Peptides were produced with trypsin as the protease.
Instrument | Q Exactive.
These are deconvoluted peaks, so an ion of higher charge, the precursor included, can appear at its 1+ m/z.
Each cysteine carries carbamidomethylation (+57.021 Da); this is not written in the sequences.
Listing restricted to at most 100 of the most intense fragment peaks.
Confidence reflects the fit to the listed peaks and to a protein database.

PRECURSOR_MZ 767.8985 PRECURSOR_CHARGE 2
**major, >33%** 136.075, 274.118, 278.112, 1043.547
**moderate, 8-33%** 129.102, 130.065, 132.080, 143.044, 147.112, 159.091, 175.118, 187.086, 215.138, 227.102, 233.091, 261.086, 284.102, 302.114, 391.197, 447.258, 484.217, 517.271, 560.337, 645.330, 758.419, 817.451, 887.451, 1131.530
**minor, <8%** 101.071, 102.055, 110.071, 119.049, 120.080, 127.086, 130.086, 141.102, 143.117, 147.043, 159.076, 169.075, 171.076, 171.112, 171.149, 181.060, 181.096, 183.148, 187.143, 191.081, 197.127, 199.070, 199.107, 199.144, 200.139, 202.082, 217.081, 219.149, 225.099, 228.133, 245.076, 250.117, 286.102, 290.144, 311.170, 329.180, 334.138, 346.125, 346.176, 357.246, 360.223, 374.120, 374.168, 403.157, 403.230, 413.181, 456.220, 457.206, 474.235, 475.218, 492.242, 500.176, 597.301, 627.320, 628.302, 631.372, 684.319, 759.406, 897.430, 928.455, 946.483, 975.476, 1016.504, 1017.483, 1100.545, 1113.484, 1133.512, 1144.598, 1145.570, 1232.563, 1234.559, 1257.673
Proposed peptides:
1) YNLTPEWAISGGVK, near certain
Precursor mass error: -0.2 ppm | Bonds covered: 10 of 13 | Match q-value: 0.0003 | Observed mass: 1533.782 Da | Order not shown by the fragments: Y1-N2, G11-V13
Peak assignments: 102.055 (imm E), 129.102 (y1-18), 130.086 (y1-17), 136.075 (imm Y), 147.112 (y1), 159.091 (imm W), 171.112 (internal TP-28), 181.096 (internal TP-18), 187.143 (internal LT-28), 197.127 (internal LT-18), 199.107 (internal TP), 200.139 (internal NL-28), 202.082 (internal SGG), 215.138 (internal LT), 227.102 (internal PE), 228.133 (internal NL), 250.117 (a2), 261.086 (b2-17), 278.112 (b2), 311.170 (internal NLT-18), 329.180 (internal NLT), 360.223 (y4), 374.168 (b3-17), 391.197 (b3), 413.181 (internal PEW), 447.258 (y5), 474.235 (b4-18), 475.218 (b4-17), 484.217 (internal PEWA), 492.242 (b4), 560.337 (y6), 597.301 (internal PEWAI), 631.372 (y7), 817.451 (y8), 946.483 (y9), 1043.547 (y10), 1144.598 (y11), 1257.673 (y12)